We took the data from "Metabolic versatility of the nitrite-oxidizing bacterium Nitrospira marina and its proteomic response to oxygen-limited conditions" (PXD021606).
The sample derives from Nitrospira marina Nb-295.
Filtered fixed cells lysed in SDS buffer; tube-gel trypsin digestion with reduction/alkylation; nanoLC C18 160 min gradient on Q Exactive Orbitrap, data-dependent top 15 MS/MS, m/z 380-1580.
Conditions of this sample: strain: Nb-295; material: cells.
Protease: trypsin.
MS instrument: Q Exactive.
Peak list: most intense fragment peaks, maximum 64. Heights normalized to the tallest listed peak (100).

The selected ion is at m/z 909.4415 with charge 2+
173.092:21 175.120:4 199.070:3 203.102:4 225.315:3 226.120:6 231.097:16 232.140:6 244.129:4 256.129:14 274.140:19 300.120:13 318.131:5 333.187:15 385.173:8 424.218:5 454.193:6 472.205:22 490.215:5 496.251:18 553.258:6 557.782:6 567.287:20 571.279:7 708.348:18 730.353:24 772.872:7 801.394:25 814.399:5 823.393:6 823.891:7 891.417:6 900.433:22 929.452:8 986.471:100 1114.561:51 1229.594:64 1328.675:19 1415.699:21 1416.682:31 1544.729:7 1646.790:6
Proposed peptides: unknown
Measured neutral mass: 1816.868 Da